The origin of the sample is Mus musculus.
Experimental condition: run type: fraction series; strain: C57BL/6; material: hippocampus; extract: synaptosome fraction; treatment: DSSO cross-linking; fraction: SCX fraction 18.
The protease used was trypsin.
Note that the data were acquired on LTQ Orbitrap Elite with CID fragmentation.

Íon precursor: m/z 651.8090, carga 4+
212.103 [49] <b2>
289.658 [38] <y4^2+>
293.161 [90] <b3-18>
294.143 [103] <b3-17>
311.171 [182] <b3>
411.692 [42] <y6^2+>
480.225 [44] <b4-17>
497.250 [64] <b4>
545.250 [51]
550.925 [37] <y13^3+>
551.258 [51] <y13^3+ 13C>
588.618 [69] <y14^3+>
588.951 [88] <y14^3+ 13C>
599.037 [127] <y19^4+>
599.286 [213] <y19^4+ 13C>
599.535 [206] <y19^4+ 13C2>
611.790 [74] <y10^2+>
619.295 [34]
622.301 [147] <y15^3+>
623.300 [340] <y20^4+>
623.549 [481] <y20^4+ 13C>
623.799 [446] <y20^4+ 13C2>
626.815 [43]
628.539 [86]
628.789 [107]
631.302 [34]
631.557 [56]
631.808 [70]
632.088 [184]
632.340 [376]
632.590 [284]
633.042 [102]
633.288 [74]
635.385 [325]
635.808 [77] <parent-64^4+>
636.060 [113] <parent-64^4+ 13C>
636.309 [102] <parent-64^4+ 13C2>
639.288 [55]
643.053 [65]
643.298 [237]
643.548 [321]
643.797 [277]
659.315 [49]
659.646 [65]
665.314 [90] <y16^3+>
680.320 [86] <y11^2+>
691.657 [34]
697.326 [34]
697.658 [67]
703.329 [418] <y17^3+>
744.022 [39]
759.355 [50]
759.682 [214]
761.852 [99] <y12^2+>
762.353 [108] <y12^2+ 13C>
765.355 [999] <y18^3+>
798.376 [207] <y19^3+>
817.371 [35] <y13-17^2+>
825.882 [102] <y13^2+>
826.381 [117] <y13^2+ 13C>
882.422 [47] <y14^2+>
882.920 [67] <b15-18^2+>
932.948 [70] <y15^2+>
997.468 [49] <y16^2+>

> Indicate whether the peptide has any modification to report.
Yes, list oxidation on M18.

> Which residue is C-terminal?
K, lysine.

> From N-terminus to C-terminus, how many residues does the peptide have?
Its length is 21 residues.

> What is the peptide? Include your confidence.
NPVWNETLQYHGITEEDM[Oxidation]QRK
Reliability: confident, 99%
Not ruled out: none close